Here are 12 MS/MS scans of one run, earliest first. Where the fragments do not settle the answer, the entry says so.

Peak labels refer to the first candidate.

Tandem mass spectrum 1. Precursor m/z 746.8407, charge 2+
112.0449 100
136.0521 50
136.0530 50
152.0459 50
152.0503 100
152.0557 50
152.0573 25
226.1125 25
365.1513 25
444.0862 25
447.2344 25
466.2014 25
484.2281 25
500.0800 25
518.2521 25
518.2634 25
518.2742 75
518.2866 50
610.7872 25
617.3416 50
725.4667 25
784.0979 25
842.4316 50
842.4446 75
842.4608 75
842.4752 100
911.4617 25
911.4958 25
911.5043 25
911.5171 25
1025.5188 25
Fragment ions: y8 at 842.4446, y6 at 617.3416, y4 at 447.2344, b6-H2O at 466.2014, y5 at 518.2634, y9-H3PO4 at 911.4617, y10-H3PO4 at 1025.5188
First choice: TGGGPNS(ph)PQVAANSR
Confidence in the match: probable, 90%
Modifications: phosphorylation on S7
Order taken from the database: T1-S7, P8-Q9, A12-R15

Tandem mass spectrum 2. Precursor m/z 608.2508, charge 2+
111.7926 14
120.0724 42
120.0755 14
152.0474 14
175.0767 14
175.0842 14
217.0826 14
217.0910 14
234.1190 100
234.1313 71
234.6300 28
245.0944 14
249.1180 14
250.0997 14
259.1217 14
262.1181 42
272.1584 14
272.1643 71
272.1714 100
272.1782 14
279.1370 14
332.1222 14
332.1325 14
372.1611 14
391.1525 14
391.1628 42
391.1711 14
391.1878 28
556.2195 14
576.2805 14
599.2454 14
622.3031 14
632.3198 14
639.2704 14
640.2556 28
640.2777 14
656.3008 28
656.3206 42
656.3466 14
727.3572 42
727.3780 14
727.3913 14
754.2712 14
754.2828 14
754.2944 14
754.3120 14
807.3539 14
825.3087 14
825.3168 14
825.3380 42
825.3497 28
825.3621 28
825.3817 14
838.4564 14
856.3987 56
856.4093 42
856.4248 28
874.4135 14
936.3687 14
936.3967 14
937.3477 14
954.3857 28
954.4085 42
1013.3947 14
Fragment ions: y2 at 272.1714, y8-H3PO4 at 856.3987, b2 at 262.1181, b3 at 391.1628, y6-H3PO4 at 656.3206, y7-H3PO4 at 727.3572, y5 at 640.2556, y8 at 954.3857, b2-NH3 at 245.0944, p-H2O(2+) at 599.2454, y6 at 754.2828, y7 at 825.3168, y8-H2O at 936.3687, y8-NH3 at 937.3477
First choice: NFEANSNS(ph)PR
Confidence in the match: probable, 90%
Lower-ranked matches: NFEANS(ph)NSPR [outside chance, 5%]
The doubt is over which residue is modified.
Modifications: phosphorylation on S8
Order taken from the database: N1-F2, S6-S8, P9-R10

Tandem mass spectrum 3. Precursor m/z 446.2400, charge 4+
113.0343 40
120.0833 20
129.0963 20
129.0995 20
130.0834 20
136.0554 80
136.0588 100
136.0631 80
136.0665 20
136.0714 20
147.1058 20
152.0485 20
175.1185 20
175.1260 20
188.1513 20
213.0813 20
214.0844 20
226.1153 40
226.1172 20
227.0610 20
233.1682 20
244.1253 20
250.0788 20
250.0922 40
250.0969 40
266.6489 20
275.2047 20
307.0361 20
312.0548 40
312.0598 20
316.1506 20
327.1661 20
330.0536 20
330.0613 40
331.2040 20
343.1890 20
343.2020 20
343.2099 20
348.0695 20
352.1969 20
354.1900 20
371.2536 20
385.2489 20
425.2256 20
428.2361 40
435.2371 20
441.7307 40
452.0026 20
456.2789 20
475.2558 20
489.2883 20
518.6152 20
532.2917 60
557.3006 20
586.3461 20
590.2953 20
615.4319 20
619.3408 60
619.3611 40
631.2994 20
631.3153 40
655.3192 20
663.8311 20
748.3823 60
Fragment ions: y5 at 619.3408, y6 at 748.3823, p-H2O(4+) at 441.7307, imm. F at 120.0833, y2 at 275.2047, y7(2+) at 425.2256, b4 at 456.2789, y14(3+) at 518.6152, y11(2+) at 590.2953, y12-NH3(2+) at 655.3192, y12(2+) at 663.8311
First choice: LDKVFGTATTESEQKK
Confidence in the match: probable, 90%
Modifications: none
Order taken from the database: L1-D2, K3-V4, G6-T9, S12-Q14

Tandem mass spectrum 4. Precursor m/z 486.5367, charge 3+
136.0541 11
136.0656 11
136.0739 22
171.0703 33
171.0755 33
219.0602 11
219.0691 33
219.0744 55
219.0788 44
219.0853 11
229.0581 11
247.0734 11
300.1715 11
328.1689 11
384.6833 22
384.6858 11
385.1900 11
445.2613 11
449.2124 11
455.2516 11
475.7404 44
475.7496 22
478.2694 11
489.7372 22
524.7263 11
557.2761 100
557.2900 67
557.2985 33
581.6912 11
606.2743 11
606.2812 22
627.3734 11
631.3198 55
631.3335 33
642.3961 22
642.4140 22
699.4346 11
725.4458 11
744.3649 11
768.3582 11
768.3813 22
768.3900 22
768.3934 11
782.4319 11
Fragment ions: y5-NH3 at 557.2761, y6 at 631.3198, a2 at 219.0788, y9-H3PO4(2+) at 475.7404, imm. Y at 136.0739, y7 at 768.3813, b2 at 247.0734, y3-NH3 at 300.1715, y7(2+) at 384.6858, y7(2+) isotope at 385.1900, y9(2+) at 524.7263, y10(2+) at 606.2743
First choice: DMYS(ph)IHGEQAAR
Confidence in the match: probable, 90%
Modifications: phosphorylation on S4
Order taken from the database: D1-M2, S4-I5, G7-R12

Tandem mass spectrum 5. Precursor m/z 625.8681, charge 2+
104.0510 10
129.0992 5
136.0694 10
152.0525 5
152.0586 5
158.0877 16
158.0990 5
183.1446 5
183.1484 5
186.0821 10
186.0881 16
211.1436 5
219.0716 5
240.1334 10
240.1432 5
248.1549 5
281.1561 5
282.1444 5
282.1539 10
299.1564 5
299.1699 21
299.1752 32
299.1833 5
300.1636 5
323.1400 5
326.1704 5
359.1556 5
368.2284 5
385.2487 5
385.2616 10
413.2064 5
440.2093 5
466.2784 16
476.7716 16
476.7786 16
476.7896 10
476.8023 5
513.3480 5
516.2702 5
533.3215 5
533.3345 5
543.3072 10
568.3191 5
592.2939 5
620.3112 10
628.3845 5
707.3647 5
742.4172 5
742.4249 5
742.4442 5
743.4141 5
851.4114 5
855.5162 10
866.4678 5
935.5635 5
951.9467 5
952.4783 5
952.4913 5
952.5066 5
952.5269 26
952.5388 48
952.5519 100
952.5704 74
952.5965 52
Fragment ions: y8 at 952.5519, b3 at 299.1699, b2 at 186.0881, y8(2+) at 476.7786, b3-H2O at 281.1561, b3-NH3 at 282.1444, int(PID) at 326.1704, y3-NH3 at 368.2284, int(PIDN) at 440.2093, y4 at 513.3480, y9(2+) at 533.3215, y6 at 742.4172, b8 at 866.4678
First choice: NALPIDNKPIR
Confidence in the match: secure, 99%
Modifications: none
Order taken from the database: N1-A2, P4-I5, D6-N7, P9-R11

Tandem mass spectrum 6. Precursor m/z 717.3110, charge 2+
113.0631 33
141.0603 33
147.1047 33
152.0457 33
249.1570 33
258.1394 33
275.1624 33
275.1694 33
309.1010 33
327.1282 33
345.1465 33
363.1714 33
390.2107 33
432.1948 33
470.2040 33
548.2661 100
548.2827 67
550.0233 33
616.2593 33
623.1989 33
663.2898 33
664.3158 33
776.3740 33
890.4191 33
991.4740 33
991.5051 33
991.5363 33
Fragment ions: y5 at 548.2661, y2 at 275.1694, y6 at 663.2898, y7 at 776.3740, y8 at 890.4191, y9 at 991.4740
First choice: AGS(ph)FTNLDGTDQK
Confidence in the match: probable, 95%
Modifications: phosphorylation on S3
Order taken from the database: A1-F4, G9-D11, Q12-K13

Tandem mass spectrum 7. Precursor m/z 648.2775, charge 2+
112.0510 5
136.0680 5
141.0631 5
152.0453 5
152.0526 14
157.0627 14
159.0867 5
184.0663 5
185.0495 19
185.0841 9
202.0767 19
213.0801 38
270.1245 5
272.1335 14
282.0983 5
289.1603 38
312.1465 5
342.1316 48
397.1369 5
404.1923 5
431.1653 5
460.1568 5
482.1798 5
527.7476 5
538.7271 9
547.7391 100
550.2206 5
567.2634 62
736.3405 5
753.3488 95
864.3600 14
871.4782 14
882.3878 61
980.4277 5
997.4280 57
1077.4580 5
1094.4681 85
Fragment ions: y8(2+) at 547.7391, y5 at 753.3488, y8 at 1094.4681, y4 at 567.2634, y6 at 882.3878, y7 at 997.4280, int(PDE) at 342.1316, y2 at 289.1603, y2-NH3 at 272.1335, y6-H2O at 864.3600, y8-H2O(2+) at 538.7271, b4-NH3 at 397.1369, y3 at 404.1923, int(DEW) at 431.1653, y8-NH3 at 1077.4580
First choice: SNPDEWYDNR
Confidence in the match: secure, 99%
Modifications: none
Order taken from the database: S1-N2, N9-R10

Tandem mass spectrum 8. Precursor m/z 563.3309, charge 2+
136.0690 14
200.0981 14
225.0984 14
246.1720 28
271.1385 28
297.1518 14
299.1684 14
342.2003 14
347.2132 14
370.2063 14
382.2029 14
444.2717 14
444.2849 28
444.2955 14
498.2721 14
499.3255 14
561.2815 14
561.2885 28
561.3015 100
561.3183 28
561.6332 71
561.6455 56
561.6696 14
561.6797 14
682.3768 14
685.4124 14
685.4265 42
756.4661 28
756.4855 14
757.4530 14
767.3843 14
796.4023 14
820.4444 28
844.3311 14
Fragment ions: y7 at 685.4265, b4 at 271.1385, y4 at 444.2849, y8 at 756.4661, b5 at 370.2063, b7 at 498.2721, b9 at 682.3768
First choice: AAGAVAGAIPTVK
Confidence in the match: probable, 90%
Modifications: none
Order taken from the database: A1-A4, A8-I9, P10-K13

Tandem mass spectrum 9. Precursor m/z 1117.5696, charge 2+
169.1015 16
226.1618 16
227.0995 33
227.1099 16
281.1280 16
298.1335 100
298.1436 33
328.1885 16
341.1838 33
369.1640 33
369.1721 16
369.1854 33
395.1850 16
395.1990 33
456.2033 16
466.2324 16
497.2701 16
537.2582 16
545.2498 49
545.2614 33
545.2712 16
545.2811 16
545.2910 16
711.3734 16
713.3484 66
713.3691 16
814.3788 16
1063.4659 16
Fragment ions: y8 at 713.3484, y6 at 545.2614, b3 at 328.1885
First choice: LVDLPKSTATSGVAT(ph)PAPEAASA
Confidence in the match: outside chance, 15%
Lower-ranked matches: LVDLPKSTATS(ph)GVATPAPEAASA [outside chance, 15%]; LVDLPKS(ph)TATSGVATPAPEAASA [outside chance, 10%]; LVDLPKSTAT(ph)SGVATPAPEAASA [outside chance, 10%]
The doubt is over which residue is modified.

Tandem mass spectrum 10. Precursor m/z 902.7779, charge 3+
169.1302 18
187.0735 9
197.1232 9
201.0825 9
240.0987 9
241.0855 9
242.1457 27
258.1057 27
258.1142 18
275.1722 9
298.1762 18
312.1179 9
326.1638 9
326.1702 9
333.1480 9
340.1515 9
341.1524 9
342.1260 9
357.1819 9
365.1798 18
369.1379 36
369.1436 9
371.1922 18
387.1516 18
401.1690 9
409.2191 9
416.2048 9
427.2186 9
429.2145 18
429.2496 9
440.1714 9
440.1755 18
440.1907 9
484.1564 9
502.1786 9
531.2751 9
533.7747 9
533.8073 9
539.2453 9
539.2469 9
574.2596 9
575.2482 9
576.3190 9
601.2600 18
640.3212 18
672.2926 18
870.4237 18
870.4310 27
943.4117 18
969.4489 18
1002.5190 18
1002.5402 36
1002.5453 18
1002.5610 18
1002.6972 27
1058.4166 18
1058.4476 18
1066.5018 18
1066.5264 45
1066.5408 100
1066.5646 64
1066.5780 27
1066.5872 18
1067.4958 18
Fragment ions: y10 at 1066.5264, b4-H2O at 369.1379, y3 at 365.1798, y7(2+) at 371.1922, b4 at 387.1516, b5-H2O at 440.1755, y6 at 640.3212, b7 at 672.2926, y8 at 870.4237, b10 at 943.4117, b11 at 1058.4166, b3-H2O at 312.1179, int(QEV) at 357.1819, int(PVET) at 427.2186, y5-CH4SO at 429.2496, y10(2+) at 533.7747, b6-H2O at 539.2453, y6-CH4SO at 576.3190
First choice: EAEGAVDEAADILQEVPVETFGAM(ox)AK
Confidence in the match: probable, 90%
Modifications: oxidation on M24
Order taken from the database: E1-G4, A5-D7, E8-A10, I12-V16, P17-V18, F21-A23, M24-K26

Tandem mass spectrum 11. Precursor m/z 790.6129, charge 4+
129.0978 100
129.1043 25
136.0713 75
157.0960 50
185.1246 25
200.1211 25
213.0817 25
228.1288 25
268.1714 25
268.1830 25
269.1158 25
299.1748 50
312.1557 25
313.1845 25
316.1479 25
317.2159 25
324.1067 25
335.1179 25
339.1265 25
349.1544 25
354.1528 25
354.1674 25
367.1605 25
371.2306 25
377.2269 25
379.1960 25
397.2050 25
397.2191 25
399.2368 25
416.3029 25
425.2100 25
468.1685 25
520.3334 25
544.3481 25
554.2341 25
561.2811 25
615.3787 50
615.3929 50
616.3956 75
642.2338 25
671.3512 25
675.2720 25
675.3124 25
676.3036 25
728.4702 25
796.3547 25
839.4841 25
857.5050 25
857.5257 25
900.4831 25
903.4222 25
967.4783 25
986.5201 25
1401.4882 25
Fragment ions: b2 at 157.0960, y6 at 615.3787, a2 at 129.1043, y3 at 317.2159, y5 at 544.3481, y7 at 728.4702, y8-H2O at 839.4841, y8 at 857.5050
First choice: GVETGSEPGLEY(ph)DADSEDELEELAQVVAK
Confidence in the match: outside chance, 20%
Lower-ranked matches: GVETGS(ph)EPGLEYDADSEDELEELAQVVAK [outside chance, 15%]; GVET(ph)GSEPGLEYDADSEDELEELAQVVAK [outside chance, 15%]; GVETGSEPGLEYDADS(ph)EDELEELAQVVAK [outside chance, 5%]
The doubt is over which residue is modified.

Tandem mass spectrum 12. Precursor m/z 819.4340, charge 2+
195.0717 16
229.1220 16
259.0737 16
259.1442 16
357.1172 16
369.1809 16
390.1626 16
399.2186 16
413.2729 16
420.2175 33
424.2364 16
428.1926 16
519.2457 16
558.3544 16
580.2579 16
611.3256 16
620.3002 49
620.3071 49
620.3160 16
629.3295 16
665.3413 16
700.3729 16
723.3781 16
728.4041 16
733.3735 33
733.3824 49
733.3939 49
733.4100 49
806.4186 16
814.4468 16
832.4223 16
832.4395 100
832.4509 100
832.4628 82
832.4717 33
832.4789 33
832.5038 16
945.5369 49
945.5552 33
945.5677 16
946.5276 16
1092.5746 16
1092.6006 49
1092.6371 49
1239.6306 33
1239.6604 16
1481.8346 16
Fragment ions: y8 at 832.4509, y6 at 620.3002, y7 at 733.3824, y9 at 945.5369, y10 at 1092.6006, y4 at 420.2175, y11 at 1239.6306, b4 at 399.2186, y11-H2O(2+) at 611.3256, y11(2+) at 620.3160, b6-CH4SO at 629.3295, b7 at 806.4186, y8-H2O at 814.4468
First choice: GVLEM(ox)FIVLAESSAR
Confidence in the match: secure, 99%
Modifications: oxidation on M5
Order taken from the database: G1-E4, A10-E11, S12-R15

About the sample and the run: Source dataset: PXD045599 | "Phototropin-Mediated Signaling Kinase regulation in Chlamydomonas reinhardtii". Organism(s): Chlamydomonas reinhardtii. Proteolysis: trypsin. What were the spectra measured on? TripleTOF 5600.